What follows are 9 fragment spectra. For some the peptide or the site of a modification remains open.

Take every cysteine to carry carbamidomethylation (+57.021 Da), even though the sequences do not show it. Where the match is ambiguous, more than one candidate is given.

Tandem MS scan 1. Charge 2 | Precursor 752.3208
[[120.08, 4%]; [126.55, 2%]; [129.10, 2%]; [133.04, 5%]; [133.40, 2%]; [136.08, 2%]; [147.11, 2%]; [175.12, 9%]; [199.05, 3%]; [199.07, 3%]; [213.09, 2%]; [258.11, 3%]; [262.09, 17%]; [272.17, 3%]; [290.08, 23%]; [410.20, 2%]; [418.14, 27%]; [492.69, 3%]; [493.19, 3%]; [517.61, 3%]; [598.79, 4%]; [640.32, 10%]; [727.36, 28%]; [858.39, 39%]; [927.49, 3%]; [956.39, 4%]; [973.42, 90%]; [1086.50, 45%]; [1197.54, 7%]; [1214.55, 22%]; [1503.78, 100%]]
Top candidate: CEQIN(deam)MSGNFFR
Confidence in the match: firm, 99%
Alternative assignments: none
Protein: Large ribosomal subunit protein uL13 (LOC113507777, A0A7E5X019)
Neutral mass: 1502.627 Da
Residues whose order the peaks leave open: C1-E2, G8-F11
Ion assignments: y_8 = 973.42; y_9 = 1086.50; y_7 = 858.39; y_6 = 727.36; b_3 = 418.14; b_2 = 290.08; y_10 = 1214.55; a_2 = 262.09; y_5 = 640.32; y_1 = 175.12; y_10-NH3 = 1197.54; a_1 = 133.04; imm. F = 120.08; y_10-H2O(2+) = 598.79; y_8-NH3 = 956.39; int. EQ = 258.11

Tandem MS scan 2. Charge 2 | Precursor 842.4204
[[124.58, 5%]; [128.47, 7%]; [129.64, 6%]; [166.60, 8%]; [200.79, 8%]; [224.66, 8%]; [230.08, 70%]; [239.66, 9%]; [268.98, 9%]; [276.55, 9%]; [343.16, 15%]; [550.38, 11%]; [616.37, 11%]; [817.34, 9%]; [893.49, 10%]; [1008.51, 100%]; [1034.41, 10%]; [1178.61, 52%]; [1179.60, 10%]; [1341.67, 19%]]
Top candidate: DNIYGIN(deam)NYASGIIR
Confidence in the match: fair, 80%
Alternative assignments: DNIYGINN(deam)YASGIIR - speculative, 10%
The peaks do not settle the modification site.
Protein: Uncharacterized protein LOC113498223 (LOC113498223, A0A7E5W0X5)
Neutral mass: 1682.826 Da
Ion assignments (first sequence): y_9 = 1008.51; b_2 = 230.08; y_11 = 1178.61; y_12 = 1341.67; b_3 = 343.16; y_6 = 616.37; y_8 = 893.49

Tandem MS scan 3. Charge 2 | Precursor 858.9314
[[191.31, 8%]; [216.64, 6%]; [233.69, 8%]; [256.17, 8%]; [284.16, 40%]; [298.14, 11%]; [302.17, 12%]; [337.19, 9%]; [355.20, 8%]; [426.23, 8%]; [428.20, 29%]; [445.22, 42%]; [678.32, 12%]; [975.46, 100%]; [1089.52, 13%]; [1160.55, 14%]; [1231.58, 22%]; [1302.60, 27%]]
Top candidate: TSILAAANPAESQW(ox)NK
Confidence in the match: speculative, 35%
Alternative assignments: none
Neutral mass: 1715.848 Da
Ion assignments: y_8 = 975.46; y_3-H2O = 445.22; b_3-H2O = 284.16; y_12 = 1302.60; y_11 = 1231.58; y_10 = 1160.55; y_9 = 1089.52; y_5 = 678.32; b_3 = 302.17; int. PAE = 298.14; int. LAA = 256.17

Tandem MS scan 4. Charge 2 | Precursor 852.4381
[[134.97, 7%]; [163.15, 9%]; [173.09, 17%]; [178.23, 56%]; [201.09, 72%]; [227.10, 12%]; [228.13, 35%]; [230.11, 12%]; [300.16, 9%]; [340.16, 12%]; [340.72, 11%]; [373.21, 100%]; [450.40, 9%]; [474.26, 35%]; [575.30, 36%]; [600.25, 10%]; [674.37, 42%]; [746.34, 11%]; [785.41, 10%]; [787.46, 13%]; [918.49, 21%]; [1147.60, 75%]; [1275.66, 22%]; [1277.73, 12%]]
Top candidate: AEVQQTQMIVTTPEK with an M+1 precursor
Confidence in the match: firm, 99%
Alternative assignments: none
Protein: U5 small nuclear ribonucleoprotein 200 kDa helicase (LOC113499178, A0A7E5W540)
Neutral mass: 1702.862 Da (M+1 peak)
Residues whose order the peaks leave open: A1-E2, T6-Q7, P13-K15
Ion assignments: y_3 = 373.21; y_10 = 1147.60; b_2 = 201.09; y_6 = 674.37; y_5 = 575.30; y_4 = 474.26; int. VQ = 228.13; y_11 = 1275.66; y_8 = 918.49; a_2 = 173.09; y_7 = 787.46; int. QT = 230.11; int. PE = 227.10; b_3 = 300.16

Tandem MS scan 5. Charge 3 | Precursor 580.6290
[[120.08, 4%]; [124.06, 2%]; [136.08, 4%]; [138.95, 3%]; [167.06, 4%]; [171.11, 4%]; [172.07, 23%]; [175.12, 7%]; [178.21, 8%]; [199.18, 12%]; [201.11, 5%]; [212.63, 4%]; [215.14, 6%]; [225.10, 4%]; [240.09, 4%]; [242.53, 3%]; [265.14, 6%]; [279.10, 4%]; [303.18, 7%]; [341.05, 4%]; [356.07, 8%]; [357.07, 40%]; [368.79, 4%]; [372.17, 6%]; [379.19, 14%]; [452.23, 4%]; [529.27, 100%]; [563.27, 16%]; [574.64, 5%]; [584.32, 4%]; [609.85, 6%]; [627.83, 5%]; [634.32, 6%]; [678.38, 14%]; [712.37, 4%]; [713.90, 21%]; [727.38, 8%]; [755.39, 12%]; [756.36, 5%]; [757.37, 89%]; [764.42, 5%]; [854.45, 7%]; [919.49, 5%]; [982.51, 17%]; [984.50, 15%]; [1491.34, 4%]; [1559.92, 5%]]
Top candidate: GNVFSHIVQPMPEQR with an M+1 precursor
Confidence in the match: firm, 99%
Alternative assignments: none
Protein: Vacuolar protein sorting-associated protein 13D (LOC113504679, A0A7E5WRG5)
Neutral mass: 1738.865 Da (M+1 peak)
Residues whose order the peaks leave open: G1-N2, V3-I7, P10-M11, P12-E13
Ion assignments: y_4 = 529.27; y_6 = 757.37; b_2 = 172.07; b_9 = 982.51; y_8 = 984.50; y_6(2+) = 379.19; b_7 = 755.39; y_2 = 303.18; y_1 = 175.12; b_8 = 854.45; y_4(2+) = 265.14; int. FSH = 372.17; int. SH = 225.10; imm. F = 120.08

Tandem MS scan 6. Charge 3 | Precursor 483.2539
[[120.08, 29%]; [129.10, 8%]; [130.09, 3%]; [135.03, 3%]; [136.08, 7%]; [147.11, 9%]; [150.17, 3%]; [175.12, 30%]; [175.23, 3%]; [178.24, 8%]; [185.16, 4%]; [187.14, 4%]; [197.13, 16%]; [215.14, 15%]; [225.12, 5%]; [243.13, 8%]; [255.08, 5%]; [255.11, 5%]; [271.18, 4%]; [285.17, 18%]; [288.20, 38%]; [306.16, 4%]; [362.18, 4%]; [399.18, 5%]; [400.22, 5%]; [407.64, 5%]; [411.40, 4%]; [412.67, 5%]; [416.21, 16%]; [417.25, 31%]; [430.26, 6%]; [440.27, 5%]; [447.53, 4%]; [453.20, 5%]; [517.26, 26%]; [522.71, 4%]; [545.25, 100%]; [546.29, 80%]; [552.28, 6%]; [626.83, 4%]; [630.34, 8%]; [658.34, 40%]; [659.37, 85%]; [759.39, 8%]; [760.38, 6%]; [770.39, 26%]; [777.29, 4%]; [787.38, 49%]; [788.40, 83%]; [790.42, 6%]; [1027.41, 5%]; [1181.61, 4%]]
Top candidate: RQMEIELEELR with an M+2 precursor
Confidence in the match: firm, 99%
Alternative assignments: none
Neutral mass: 1446.740 Da (M+2 peak)
Residues whose order the peaks leave open: R1-Q2
Ion assignments: b_4 = 545.25; y_5 = 659.37; y_4 = 546.29; b_6 = 787.38; b_5 = 658.34; y_2 = 288.20; y_1 = 175.12; a_4 = 517.26; b_2 = 285.17; b_3 = 416.21; int. EI-CO = 215.14; a_5 = 630.34; int. EI = 243.13; int. EI-H2O = 225.12; b_3-NH3 = 399.18; y_3-NH3 = 400.22; y_2-NH3 = 271.18

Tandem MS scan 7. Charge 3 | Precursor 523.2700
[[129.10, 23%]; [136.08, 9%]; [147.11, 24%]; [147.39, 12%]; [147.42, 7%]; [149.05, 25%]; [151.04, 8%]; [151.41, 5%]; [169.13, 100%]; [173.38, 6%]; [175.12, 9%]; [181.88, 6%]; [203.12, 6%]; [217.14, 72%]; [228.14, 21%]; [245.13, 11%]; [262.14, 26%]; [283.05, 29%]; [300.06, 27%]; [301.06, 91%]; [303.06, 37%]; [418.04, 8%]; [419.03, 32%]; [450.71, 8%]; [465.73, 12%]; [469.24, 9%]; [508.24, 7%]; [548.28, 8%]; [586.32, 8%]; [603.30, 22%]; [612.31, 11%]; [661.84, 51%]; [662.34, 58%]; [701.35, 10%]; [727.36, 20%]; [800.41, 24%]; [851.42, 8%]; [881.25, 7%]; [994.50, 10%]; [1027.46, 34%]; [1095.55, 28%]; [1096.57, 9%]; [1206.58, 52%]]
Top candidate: LMVQTGHVDNPIDK with an M+1 precursor
Confidence in the match: firm, 99%
Alternative assignments: none
Neutral mass: 1566.788 Da (M+1 peak)
Residues whose order the peaks leave open: P11-I12
Ion assignments: a_2 = 217.14; y_12(2+) 13C = 662.34; y_11-NH3 = 1206.58; y_12(2+) = 661.84; b_10 = 1095.55; y_2 = 262.14; y_7 = 800.41; y_1 = 147.11; y_1-H2O = 129.10; y_11-H2O(2+) = 603.30; y_13(2+) = 727.36; y_11(2+) = 612.31; b_2 = 245.13; y_6 = 701.35; y_9 = 994.50; y_8(2+) = 469.24; y_5 = 586.32; y_10(2+) = 548.28

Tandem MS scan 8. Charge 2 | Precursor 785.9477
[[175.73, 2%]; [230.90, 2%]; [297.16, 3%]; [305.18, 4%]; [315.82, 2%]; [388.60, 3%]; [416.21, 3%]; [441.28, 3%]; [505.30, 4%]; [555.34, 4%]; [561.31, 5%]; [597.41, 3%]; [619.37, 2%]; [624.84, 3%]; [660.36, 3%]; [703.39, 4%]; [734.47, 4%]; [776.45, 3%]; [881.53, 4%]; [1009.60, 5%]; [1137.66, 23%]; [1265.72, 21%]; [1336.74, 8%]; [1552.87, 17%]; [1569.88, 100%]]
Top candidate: RLILTHFQQQASK with an M+1 precursor
Confidence in the match: firm, 99%
Alternative assignments: none
Neutral mass: 1569.881 Da (M+1 peak)
Residues whose order the peaks leave open: R1-T5, S12-K13
Ion assignments: b_9 = 1137.66; b_10 = 1265.72; b_11 = 1336.74; y_5 = 561.31; b_8 = 1009.60; b_7 = 881.53; b_12-H2O(2+) = 703.39; b_6 = 734.47; y_3 = 305.18; b_8(2+) = 505.30; b_5 = 597.41; precursor-H2O(2+) = 776.45; b_10-NH3(2+) = 624.84; b_7(2+) = 441.28; y_4-NH3 = 416.21

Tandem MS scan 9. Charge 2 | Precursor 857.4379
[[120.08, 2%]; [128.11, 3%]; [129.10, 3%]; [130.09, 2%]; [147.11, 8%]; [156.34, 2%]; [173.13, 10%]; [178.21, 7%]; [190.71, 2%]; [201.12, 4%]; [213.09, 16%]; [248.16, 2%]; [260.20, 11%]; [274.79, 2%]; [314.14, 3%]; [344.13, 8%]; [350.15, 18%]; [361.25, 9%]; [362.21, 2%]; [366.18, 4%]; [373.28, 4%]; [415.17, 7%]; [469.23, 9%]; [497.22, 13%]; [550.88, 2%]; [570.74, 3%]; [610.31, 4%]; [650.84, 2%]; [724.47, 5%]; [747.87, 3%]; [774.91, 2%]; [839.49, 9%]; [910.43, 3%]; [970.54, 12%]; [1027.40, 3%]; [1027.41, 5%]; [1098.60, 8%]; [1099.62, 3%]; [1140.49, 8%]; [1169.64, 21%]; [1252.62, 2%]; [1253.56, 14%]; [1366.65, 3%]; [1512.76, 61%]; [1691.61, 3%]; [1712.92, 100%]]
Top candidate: VTPDMAQMDHTLIIK with an M+1 precursor
Confidence in the match: firm, 99%
Alternative assignments: none
Neutral mass: 1712.861 Da (M+1 peak)
Residues whose order the peaks leave open: V1-T2, P3-D4, M8-D9, H10-L12
Ion assignments: y_13 = 1512.76; y_10 = 1169.64; y_8 = 970.54; y_2 = 260.20; a_2 = 173.13; int. PDM = 344.13; y_1 = 147.11; y_9 = 1098.60; int. PDMA = 415.17; y_6 = 724.47; b_2 = 201.12; y_3 = 373.28; y_13-H2O(2+) = 747.87; int. TPD = 314.14; y_1-H2O = 129.10; y_11(2+) = 650.84; y_1-NH3 = 130.09

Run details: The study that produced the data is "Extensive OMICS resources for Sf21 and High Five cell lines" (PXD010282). The study's record names Spodoptera frugiperda and Trichoplusia ni. Proteolysis: trypsin. Charge deconvolution was applied to those fragments whose charge was readable.